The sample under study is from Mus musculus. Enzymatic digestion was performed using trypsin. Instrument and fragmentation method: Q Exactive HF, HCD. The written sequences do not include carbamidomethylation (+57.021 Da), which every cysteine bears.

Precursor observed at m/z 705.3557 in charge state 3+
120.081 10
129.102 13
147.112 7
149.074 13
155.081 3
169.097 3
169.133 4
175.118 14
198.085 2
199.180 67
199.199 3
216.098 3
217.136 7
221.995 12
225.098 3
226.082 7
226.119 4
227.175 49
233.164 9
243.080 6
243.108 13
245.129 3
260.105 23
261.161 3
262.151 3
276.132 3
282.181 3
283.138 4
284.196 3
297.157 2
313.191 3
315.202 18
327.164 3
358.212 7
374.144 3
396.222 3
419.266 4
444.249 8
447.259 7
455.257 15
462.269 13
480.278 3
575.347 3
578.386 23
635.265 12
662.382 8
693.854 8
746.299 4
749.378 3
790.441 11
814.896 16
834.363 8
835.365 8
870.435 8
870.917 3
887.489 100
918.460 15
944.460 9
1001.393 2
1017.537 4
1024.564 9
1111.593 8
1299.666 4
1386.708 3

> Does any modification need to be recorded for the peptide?
No, there is none to report.

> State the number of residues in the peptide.
A total of 20 residues.

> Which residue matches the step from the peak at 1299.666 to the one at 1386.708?
The spacing comes out at 87.042. That corresponds to serine (S), residue mass 87.032.

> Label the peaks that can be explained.
155.08 (PG internal); 175.12 (y1); 198.09 (QS-18 internal); 199.18 (a2); 216.10 (QS internal); 225.10 (SH internal); 226.12 (PGA internal); 227.18 (b2); 243.11 (QN internal); 245.13 (y2-17); 260.11 (MQ internal); 262.15 (y2); 358.21 (b3); 444.25 (y9(2+)); 462.27 (y4); 575.35 (y5); 662.38 (y6); 693.85 (y14(2+)); 749.38 (y15-17(2+)); 790.44 (y8); 814.90 (y16(2+)); 870.44 (b17(2+)); 887.49 (y9); 918.46 (b18-17(2+)); 944.46 (y18(2+)); 1024.56 (y10); 1111.59 (y11); 1299.67 (y13); 1386.71 (y14)

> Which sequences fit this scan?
{"LLMQNQSSTSHPGASISLSR": "99%"}

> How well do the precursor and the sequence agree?
Against the calculated m/z of 705.3601, the error is -6.3 ppm.